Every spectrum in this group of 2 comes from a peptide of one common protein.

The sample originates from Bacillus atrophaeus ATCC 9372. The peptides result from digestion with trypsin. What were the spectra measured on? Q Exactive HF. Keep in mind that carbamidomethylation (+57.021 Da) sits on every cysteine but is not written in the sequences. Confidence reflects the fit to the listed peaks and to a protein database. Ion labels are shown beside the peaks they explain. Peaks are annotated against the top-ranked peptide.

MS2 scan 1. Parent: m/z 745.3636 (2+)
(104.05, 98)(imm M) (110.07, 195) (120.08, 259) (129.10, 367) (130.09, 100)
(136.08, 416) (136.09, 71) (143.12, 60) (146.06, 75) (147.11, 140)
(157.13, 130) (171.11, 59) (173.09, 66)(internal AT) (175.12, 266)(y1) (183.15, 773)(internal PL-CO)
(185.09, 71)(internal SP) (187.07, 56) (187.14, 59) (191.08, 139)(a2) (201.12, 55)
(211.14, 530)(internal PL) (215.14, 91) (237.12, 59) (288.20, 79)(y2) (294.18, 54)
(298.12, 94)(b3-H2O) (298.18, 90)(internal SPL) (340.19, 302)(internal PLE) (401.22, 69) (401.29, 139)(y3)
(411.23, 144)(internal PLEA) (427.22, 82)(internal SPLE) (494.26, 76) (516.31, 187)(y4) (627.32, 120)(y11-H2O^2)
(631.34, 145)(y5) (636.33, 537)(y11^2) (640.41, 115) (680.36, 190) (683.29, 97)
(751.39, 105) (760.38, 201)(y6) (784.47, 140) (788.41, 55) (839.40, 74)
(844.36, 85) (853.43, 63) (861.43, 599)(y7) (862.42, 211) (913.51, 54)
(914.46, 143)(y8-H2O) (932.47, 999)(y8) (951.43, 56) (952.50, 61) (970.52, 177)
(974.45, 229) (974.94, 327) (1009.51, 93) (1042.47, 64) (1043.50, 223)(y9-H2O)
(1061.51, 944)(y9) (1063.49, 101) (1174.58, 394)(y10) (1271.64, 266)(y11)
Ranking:
- MSPLEATEDDILR: very high

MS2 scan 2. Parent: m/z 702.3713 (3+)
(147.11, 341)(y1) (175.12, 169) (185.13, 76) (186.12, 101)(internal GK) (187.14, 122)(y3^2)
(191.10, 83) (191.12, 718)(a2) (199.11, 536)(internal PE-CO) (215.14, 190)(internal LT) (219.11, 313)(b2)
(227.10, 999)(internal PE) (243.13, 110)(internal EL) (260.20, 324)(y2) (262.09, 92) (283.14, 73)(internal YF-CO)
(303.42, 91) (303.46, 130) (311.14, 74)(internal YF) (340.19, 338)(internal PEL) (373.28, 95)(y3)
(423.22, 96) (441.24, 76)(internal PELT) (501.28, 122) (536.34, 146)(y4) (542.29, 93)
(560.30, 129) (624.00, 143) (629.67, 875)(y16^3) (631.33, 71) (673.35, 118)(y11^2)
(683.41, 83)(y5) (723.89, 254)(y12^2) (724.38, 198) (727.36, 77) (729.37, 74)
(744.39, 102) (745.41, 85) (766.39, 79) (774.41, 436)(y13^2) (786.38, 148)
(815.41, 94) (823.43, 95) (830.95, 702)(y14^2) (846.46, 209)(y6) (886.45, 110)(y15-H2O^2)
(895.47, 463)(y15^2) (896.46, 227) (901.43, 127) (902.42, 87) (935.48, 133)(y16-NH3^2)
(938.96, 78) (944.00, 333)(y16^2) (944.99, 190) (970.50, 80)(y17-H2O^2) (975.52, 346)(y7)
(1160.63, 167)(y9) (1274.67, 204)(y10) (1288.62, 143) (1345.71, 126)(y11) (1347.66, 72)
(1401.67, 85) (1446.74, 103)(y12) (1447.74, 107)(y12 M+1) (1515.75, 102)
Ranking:
- FAPELTTANGKEYFYLLK: very high

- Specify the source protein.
  Rqc2 homolog RqcH (rqcH, A0ABN3Z9R2).

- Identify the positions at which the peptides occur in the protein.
  MSPLEATEDDILR (171-183), FAPELTTANGKEYFYLLK (239-256).

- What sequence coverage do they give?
  The protein has 570 residues and they cover 31 of them (5%).